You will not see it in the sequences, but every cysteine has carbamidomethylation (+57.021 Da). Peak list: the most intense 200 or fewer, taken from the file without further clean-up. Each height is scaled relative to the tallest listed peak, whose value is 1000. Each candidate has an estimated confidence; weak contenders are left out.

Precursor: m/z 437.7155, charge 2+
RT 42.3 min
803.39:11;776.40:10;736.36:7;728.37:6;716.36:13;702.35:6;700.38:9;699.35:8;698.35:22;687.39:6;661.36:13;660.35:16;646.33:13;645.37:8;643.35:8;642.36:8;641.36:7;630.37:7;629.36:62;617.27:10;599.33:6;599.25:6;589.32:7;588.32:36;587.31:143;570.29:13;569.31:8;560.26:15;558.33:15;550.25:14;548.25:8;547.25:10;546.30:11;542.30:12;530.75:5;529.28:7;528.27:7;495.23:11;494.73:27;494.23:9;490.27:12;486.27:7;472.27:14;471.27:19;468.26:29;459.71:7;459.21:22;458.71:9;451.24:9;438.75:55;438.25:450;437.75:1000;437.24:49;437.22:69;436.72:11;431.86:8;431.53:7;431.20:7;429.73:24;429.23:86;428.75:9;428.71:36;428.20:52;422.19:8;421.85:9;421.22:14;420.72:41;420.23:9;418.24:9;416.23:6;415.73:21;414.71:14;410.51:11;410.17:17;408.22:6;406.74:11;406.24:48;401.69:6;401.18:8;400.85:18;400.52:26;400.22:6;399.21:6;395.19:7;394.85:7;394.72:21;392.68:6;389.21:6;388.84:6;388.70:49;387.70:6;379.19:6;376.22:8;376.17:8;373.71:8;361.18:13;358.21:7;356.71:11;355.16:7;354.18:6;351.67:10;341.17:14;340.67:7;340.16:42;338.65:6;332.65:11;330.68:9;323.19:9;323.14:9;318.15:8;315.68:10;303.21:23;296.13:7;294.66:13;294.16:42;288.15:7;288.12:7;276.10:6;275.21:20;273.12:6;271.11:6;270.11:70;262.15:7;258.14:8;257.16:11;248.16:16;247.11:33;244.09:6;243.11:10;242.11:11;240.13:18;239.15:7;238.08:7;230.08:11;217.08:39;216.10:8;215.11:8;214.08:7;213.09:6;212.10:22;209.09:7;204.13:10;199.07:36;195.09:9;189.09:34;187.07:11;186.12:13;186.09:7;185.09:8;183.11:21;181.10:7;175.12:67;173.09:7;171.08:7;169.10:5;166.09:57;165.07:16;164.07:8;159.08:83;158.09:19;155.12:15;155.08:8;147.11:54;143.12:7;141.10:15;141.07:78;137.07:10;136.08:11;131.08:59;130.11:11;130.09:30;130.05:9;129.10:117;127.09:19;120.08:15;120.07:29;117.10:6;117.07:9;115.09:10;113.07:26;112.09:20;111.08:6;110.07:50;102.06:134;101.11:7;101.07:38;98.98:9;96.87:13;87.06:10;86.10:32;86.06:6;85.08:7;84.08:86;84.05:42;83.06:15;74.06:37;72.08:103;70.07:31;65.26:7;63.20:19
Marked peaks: y1 +T = 120.07, y2 +K = 248.16, y3 +Q = 376.22, y4 +N = 490.27, y5 +P = 587.31, y5 2+ = 294.16, y6 +E = 716.36, y7 +S = 803.39, b2 +AS = 159.08, b3 +E = 288.12, y1-H2O = 102.06, y3-H2O = 358.21, y5-H2O = 569.31, y5-NH3 = 570.29, y6-H2O = 698.35, b2-H2O = 141.07, b3-H2O = 270.11, a2 = 131.08, internal PNQ = 340.16, internal PNQK = 468.26, P immonium = 70.07, T immonium = 74.06, E-H2O immonium = 84.05, K-NH3 immonium = 84.08, N immonium = 87.06, Q immonium = 101.07, K immonium = 101.11, K-NH3 immonium isotope = 85.08, b3-H2O isotope = 271.11, y5 2+ isotope = 294.66, internal PNQ isotope = 341.17, y5 isotope = 588.32, y5 2nd isotope = 589.32, y6-H2O isotope = 699.35
Match: ASEPNQKT (0.90)
Mods: none; Error: -3.2 ppm; Intensity explained: 22%; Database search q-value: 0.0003; Order taken from the database: none

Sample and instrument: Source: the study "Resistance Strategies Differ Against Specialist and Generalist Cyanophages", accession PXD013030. Sample conditions: organism: Synechococcus; treatment: cyanophage infection. Proteins were cut into peptides with trypsin. MS instrument: Q Exactive | fragmentation: HCD.